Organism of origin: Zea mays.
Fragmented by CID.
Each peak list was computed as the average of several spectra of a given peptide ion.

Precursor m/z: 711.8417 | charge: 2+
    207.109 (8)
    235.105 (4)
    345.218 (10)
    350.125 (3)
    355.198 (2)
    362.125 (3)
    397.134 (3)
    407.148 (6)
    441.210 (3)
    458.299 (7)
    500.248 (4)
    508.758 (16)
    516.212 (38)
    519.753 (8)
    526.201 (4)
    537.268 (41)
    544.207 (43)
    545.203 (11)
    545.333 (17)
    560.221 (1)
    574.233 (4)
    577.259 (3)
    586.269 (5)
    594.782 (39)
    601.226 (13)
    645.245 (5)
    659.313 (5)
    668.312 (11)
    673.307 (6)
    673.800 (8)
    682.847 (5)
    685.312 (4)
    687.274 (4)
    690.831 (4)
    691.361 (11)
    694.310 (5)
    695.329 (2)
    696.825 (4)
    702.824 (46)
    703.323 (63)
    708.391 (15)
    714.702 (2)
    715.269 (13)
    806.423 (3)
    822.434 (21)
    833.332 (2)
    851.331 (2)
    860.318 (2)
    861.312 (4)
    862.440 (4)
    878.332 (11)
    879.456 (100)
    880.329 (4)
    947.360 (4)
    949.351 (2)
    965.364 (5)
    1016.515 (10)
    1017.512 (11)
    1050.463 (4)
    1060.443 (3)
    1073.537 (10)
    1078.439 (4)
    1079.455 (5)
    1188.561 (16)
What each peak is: {"y8": 879.456, "precursor-NH3++": 703.323, "precursor-H2O++": 702.824, "b5": 544.207, "y10++": 537.268, "y11++": 594.782, "a5": 516.212, "y7": 822.434, "y5": 545.333, "y9++": 508.758, "y11": 1188.561, "y6": 708.391, "b6": 601.226, "b7": 715.269, "b8": 878.332, "y6-NH3": 691.361, "b5 isotope": 545.203, "y12++": 668.312, "y9 isotope": 1017.512, "y3": 345.218, "y9": 1016.515, "y10": 1073.537, "a2": 207.109, "y4": 458.299, "b4": 407.148, "b9": 965.364, "y12-H2O++": 659.313, "y11-NH3++": 586.269, "b10 isotope": 1079.455, "b10": 1078.439, "y8-NH3": 862.440, "b8-NH3": 861.312, "b2": 235.105, "b9-H2O": 947.360, "a7": 687.274, "y9-NH3++": 500.248, "b5-H2O": 526.201, "b3": 350.125, "b10-H2O": 1060.443, "b8-H2O": 860.318}
Candidate: SFDGHGNYSLGLR
ID confidence: secure
Other contenders: none
Mods: none | Theoretical neutral mass: 1421.6688 Da | Order not shown by the fragments: G11-R13